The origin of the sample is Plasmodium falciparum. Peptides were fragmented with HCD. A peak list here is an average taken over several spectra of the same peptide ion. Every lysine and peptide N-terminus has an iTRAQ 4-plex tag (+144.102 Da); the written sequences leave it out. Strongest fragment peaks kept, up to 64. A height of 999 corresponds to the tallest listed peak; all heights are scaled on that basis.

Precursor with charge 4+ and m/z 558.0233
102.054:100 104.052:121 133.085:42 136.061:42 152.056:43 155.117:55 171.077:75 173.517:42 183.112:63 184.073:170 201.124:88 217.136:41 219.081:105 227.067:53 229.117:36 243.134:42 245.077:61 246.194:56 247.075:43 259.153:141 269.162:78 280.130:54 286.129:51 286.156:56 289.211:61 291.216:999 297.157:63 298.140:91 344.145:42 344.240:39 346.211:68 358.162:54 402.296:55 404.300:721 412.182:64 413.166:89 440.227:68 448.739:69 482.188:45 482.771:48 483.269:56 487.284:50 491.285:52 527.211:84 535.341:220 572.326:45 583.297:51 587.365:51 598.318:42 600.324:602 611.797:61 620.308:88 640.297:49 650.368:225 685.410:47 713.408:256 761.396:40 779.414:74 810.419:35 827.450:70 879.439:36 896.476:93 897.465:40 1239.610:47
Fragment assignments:
  102.054 imm. E
  104.052 imm. M
  201.124 internal LD-CO
  219.081 internal DM-CO
  227.067 internal ED-H2O
  229.117 internal LD
  243.134 internal LE
  245.077 internal ED
  247.075 internal DM
  259.153 b1+
  291.216 y1+
  344.145 internal LDD
  344.240 a2+
  358.162 internal DLE
  404.300 y2+
  535.341 y3+
  572.326 a4+
  583.297 b4-NH3+
  600.324 b4+
  650.368 y4+
  685.410 a5+
  713.408 b5+
  761.396 y5-H2O+
  779.414 y5+
  810.419 b6-NH3+
  827.450 b6+
  896.476 b7-H3PO4+
  897.465 b7-H3PO4+ isotope
  1239.610 b10-H3PO4+
Best hit: NINNLNS[Phospho]LDDLEDMIK
Confidence in the match: almost certain
Modifications: phosphorylation on S7 | Elemental formula: C85[13C]6H154N23[15N]2O35PS | Explained intensity: 68% | Bonds covered: 9 of 15 | Order not shown by the fragments: I2-N4, S7-L11